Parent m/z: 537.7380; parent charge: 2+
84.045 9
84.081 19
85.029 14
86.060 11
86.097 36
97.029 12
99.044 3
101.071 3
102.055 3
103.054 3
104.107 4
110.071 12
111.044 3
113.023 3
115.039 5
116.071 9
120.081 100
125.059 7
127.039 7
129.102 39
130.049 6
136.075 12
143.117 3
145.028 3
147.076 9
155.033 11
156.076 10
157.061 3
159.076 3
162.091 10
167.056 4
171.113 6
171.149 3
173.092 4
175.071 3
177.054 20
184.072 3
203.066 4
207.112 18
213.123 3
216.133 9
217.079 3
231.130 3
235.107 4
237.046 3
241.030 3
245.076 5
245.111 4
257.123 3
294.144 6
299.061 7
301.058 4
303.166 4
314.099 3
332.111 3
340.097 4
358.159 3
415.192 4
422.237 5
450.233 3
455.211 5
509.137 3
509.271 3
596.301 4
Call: FSDESSKFQ
Posterior probability: 0.85
Mods: none
Calculated monoisotopic mass: 1073.4666 Da
Intensity explained: 36%
Bonds covered: 6 of 8
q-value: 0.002
Specificity: one end was not made by the enzyme
Residues whose order the peaks leave open: F1-S2, D3-E4
Annotated peaks:
84.045	immonium E-H2O
84.081	immonium K-NH3
101.071	immonium Q
102.055	immonium E
120.081	immonium F
130.049	y1-NH3
147.076	y1
207.112	a2
235.107	b2
294.144	y2
303.166	internal-SSK
422.237	y3
450.233	internal-SSKF
509.271	y4
596.301	y5

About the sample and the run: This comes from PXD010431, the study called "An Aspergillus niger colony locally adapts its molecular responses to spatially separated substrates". The sample was obtained from Aspergillus niger. The study asks whether a single Aspergillus niger colony adapts its molecular responses locally when different parts of it grow on spatially separated carbon substrates (glucose, wheat bran, sugar beet pulp). Colony sections were profiled by transcriptomics, proteomics and metabolomics; this dataset holds a proteomics run. The proteins were cleaved with trypsin. Data acquired on Q Exactive.